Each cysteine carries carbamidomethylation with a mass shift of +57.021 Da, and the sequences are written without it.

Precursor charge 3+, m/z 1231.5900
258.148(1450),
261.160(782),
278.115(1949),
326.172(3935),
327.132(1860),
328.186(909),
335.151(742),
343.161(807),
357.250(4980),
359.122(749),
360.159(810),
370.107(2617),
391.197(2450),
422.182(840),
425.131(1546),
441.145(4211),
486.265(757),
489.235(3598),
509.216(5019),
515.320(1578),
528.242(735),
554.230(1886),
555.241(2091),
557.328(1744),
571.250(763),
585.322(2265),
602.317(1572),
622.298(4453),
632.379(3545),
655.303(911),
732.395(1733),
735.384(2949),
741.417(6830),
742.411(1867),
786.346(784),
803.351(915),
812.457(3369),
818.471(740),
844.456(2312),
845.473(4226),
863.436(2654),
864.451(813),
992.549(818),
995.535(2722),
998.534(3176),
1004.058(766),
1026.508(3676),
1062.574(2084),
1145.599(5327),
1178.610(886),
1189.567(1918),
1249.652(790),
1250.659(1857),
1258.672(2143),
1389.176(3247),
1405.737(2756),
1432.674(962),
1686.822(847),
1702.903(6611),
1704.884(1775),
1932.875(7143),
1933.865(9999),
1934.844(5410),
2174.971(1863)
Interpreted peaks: 335.151 -> y2 +CR | 422.182 -> y3 +S | 509.216 -> y4 +S | 622.298 -> y5 +L | 735.384 -> y6 +I | 863.436 -> y7 +Q | 1026.508 -> y8 +Y | 1189.567 -> y9 +Y | 1432.674 -> y11 +N[Deamidated]Q | 1933.865 -> y15 | 1389.176 -> y23 2+ | 803.351 -> b7 | 786.346 -> b7-NH3 | 326.172 -> int PVE | 343.161 -> int IDN | 359.122 -> int DNE | 360.159 -> int MID | 391.197 -> int YLGG | 489.235 -> int PVEY | 602.317 -> int PVEYL
First choice: VMIDNETLPVEYLGGKPLCMN[Deamidated]QYYQILSSCR (0.45); or VMIDNETLPVEYLGGKPLCMNQ[Deamidated]YYQILSSCR (0.35); or anything else (0.20)
These differ only in where the modification sits.
Protein: Carnitine O-acetyltransferase (CRAT, P43155) | Residues: 151-181 | Observed mass: 3691.748 Da

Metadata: Sample species: Homo sapiens. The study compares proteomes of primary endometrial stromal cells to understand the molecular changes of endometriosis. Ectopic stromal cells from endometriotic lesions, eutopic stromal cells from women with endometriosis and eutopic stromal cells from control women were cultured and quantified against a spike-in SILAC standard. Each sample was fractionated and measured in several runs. The sample: material: eutopic endometrial stromal cells; clinical group: control (no endometriosis); method: SILAC spike-in standard, Q Exactive LC-MS/MS. Proteolytic enzyme: trypsin. Which fragmentation method? HCD.